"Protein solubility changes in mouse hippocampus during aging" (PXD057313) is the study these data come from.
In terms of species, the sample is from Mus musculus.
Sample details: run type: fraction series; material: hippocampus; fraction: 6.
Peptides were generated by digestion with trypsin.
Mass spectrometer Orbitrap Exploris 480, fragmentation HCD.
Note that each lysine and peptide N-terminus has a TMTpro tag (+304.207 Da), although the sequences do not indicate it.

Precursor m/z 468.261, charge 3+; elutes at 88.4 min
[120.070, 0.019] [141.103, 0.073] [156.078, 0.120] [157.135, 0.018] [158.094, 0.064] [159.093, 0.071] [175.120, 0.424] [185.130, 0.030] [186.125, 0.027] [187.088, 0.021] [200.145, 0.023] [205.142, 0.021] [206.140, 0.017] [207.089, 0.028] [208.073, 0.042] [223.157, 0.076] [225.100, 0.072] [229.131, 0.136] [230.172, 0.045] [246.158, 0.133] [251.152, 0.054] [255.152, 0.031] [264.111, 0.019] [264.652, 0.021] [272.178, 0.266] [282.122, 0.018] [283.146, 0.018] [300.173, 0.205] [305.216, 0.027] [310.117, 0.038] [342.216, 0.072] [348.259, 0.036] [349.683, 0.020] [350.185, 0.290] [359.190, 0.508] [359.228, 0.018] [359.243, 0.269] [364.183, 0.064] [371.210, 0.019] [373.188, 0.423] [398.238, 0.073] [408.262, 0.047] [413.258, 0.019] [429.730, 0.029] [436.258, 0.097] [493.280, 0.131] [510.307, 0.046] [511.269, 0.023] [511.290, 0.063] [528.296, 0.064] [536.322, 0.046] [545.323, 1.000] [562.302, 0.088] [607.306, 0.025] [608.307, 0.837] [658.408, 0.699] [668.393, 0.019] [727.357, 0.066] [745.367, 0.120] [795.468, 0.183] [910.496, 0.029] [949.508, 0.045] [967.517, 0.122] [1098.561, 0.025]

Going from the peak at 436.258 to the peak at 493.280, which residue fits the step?
That is a gap of 57.022, so it matches glycine (G) (residue mass 57.021).

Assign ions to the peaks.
[(175.120, "y(1) +R"), (246.158, "y(2) +A"), (359.243, "y(3) +I"), (545.323, "y(4) +W"), (658.408, "y(5) +L"), (795.468, "y(6) +H"), (398.238, "y(6)^2"), (910.496, "y(7) +D"), (967.517, "y(8) +G"), (436.258, "b(1) +M"), (493.280, "b(2) +G"), (608.307, "b(3) +D"), (745.367, "b(4) +H"), (373.188, "b(4)^2"), (429.730, "b(5)^2 +L"), (158.094, "y(1)-17"), (229.131, "y(2)-17"), (342.216, "y(3)-17"), (528.296, "y(4)-17"), (264.652, "y(4)-17^2"), (949.508, "y(8)-18"), (727.357, "b(4)-18"), (364.183, "b(4)-18^2"), (408.262, "a(1)"), (157.135, "int(IA-28)"), (185.130, "int(IA)"), (223.157, "int(HL-28)"), (251.152, "int(HL)"), (272.178, "int(LW-28)"), (300.173, "int(LW)"), (310.117, "int(GDH)"), (371.210, "int(WIA)"), (413.258, "int(LWI)"), (159.093, "immonium W"), (305.216, "intact tag")]

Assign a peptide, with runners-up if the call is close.
1. MGDHLWIAR: 99%

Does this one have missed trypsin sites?
Count: 0.

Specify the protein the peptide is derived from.
Glutamine synthetase (Glul, P15105), residues 214 to 222.

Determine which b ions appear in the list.
b1, b2, b3, b4 and b5.